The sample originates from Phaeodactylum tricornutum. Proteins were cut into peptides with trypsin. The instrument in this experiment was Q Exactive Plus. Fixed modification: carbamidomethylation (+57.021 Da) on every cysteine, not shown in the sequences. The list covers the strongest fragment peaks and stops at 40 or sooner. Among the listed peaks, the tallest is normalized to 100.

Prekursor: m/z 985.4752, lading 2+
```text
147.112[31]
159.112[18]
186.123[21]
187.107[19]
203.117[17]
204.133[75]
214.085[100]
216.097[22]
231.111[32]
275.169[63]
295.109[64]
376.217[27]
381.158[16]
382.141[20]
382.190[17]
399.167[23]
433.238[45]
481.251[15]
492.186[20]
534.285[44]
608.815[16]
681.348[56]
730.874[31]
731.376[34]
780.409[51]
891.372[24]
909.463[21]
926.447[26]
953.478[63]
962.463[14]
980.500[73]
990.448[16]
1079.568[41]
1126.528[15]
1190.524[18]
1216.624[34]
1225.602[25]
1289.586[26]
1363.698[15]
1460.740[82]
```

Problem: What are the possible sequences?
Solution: FM(ox)SQPFHVAEVFTGTAGK
Match probability: 99%
Not ruled out: none found

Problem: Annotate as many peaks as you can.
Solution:
| m/z | ion |
|---|---|
| 147.112 | y(1) |
| 204.133 | y(2) |
| 275.169 | y(3) |
| 376.217 | y(4) |
| 433.238 | y(5) |
| 534.285 | y(6) |
| 681.348 | y(7) |
| 909.463 | y(9) |
| 980.500 | y(10) |
| 1079.568 | y(11) |
| 1216.624 | y(12) |
| 608.815 | y(12)++ |
| 1363.698 | y(13) |
| 1460.740 | y(14) |
| 730.874 | y(14)++ |
| 295.109 | b(2) |
| 382.141 | b(3) |
| 891.372 | b(7) |
| 990.448 | b(8) |
| 1190.524 | b(10) |
| 1289.586 | b(11) |
| 186.123 | y(2)-H2O |
| 187.107 | y(2)-NH3 |
| 231.111 | b(2)-CH4SO |
| 492.186 | b(4)-H2O |
| 926.447 | b(8)-CH4SO |
| 1126.528 | b(10)-CH4SO |
| 953.478 | prec-CH4SO++ |
| 216.097 | int SQ |
| 481.251 | int PFHV |
| 731.376 | y(14)++ isotope |

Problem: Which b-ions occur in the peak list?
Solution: b2, b3, b7, b8, b10 and b11.

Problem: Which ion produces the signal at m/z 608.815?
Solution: What appears at m/z 608.815 is y(12)++, namely the last 12 residues (HVAEVFTGTAGK), charge 2+.